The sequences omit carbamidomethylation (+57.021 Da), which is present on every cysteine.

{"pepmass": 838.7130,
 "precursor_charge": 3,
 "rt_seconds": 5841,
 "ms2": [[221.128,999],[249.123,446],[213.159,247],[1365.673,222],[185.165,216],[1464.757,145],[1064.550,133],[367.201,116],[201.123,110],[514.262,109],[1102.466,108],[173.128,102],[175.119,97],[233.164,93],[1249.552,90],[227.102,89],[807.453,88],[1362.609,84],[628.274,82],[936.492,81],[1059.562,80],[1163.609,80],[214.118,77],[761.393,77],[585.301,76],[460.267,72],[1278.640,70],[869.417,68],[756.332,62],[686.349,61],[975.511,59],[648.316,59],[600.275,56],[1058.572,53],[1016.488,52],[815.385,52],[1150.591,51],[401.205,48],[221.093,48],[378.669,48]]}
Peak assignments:
221.128	a2
249.123	b2
367.201	y3
514.262	y4
1102.466	y10
1249.552	y11
227.102	int. PE
1362.609	y12
628.274	int. PEYTH
585.301	y5
756.332	int. PEYTHQ
686.349	y6
815.385	y7
221.093	int. GY
Possible identities:
* TFFPEYTHQLFGDDETAFGYK picked at isotope +1, probability 80%
* TFFPEYTHQ(deam)LFGDDETAFGYK, probability 5%
Either deamidation, or the instrument picked a heavier isotope.
From protein: Histone acetyltransferase type B catalytic subunit (HAT1, O14929)

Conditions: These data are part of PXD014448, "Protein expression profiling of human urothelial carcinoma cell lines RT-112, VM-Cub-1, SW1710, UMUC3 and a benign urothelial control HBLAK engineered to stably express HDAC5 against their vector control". Organism of origin: Homo sapiens. Recorded for this sample: strain: RT-112; material: cultured cells; genotype: HDAC5 overexpression (lentiviral); health: urothelial carcinoma; medium: DMEM GlutaMAX with 10% fetal calf serum. Peptides were produced with trypsin as the protease. Fragmentation was carried out by HCD, with Q Exactive as the instrument.